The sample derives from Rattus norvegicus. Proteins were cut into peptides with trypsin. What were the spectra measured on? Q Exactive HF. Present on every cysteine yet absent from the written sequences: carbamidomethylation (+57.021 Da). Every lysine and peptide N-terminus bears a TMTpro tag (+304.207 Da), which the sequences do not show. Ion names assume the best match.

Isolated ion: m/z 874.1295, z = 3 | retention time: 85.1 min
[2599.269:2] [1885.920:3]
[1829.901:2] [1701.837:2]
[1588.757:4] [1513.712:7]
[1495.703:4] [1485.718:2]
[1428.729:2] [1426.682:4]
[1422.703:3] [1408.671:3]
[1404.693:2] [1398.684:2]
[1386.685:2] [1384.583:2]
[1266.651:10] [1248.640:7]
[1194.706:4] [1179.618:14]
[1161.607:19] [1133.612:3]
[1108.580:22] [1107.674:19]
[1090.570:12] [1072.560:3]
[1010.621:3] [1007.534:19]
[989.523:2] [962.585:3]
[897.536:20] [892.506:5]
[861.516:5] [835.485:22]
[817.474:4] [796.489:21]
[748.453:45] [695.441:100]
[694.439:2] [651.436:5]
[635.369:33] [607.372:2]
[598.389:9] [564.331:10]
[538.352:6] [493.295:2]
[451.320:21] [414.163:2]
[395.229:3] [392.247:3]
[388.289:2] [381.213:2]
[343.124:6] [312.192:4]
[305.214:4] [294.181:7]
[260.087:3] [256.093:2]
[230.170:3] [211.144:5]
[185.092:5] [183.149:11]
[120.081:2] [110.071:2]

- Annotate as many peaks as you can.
  y1 at 451.320 | y2 at 598.389 | y3 at 695.441 | y4 at 796.489 | y5 at 897.536 | y6 at 1010.621 | y7 at 1107.674 | y8 at 1194.706 | b1 at 392.247 | b2 at 493.295 | b3 at 564.331 | b4 at 635.369 | b5 at 748.453 | b6 at 835.485 | b7 at 892.506 | b8 at 1007.534 | b9 at 1108.580 | b10 at 1179.618 | b11 at 1266.651 | b12 at 1426.682 | b13 at 1513.712 | b6-H2O at 817.474 | b8-H2O at 989.523 | b9-H2O at 1090.570 | b10-H2O at 1161.607 | b11-H2O at 1248.640 | b12-H2O at 1408.671 | b13-H2O at 1495.703 | a4 at 607.372 | a12 at 1398.684 | a13 at 1485.718 | int(PI-CO) at 183.149 | int(SP) at 185.092 | int(PI) at 211.144 | int(SGD) at 260.087 | int(PIT-H2O) at 294.181 | int(PIT) at 312.192 | Imm-F at 120.081 | tag ion at 305.214

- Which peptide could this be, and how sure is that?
  STAALSGDTASCSPITTPFK - 0.99

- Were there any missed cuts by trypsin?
  No missed cleavages.

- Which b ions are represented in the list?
  b1, b2, b3, b4, b5, b6, b7, b8, b9, b10, b11, b12 and b13.

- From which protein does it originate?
  Microtubule-associated protein 7 (Map7, A0ABK0L9L9), residues 264 to 283.

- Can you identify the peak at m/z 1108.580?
  Assignment for m/z 1108.580: b9, i.e. the first 9 residues (STAALSGDT), charge 1+.